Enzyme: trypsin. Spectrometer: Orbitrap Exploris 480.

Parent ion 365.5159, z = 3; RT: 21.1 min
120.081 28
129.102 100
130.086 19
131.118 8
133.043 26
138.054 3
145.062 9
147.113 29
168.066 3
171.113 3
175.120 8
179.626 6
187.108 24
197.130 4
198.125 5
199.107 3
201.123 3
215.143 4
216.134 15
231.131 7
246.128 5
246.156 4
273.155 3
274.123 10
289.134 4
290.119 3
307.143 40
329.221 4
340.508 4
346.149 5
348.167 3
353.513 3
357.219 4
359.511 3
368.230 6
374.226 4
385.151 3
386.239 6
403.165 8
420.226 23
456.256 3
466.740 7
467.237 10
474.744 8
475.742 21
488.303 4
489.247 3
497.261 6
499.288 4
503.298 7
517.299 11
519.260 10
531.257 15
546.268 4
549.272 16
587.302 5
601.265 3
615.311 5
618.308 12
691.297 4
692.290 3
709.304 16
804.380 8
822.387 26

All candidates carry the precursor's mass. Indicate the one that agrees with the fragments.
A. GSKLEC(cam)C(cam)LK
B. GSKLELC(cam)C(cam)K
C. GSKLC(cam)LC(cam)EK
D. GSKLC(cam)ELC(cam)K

Answer: D

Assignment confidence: 99%
Marked peaks: y1-H2O = 129.10, y1-NH3 = 130.09, immonium C(cam) = 133.04, b2 = 145.06, y1 = 147.11, internal-SK-H2O = 198.13, internal-SK = 216.13, internal-LC(cam)-CO = 246.13, b3 = 273.16, internal-LC(cam) = 274.12, y2-H2O = 289.13, y2-NH3 = 290.12, y2 = 307.14, internal-SKL = 329.22, y5-H2O(2+) = 346.15, parent-H2O(3+) = 359.51, b4-H2O = 368.23, internal-LC(cam)E-H2O = 385.15, b4 = 386.24, internal-LC(cam)E = 403.17, y3 = 420.23, y7-H2O(2+) = 466.74, y7-NH3(2+) = 467.24, y7(2+) = 475.74, internal-SKLC(cam) = 489.25, y8(2+) = 519.26, y4-H2O = 531.26, b5 = 546.27, y4 = 549.27, y5-H2O = 691.30, y5 = 709.30, y6-H2O = 804.38, y6 = 822.39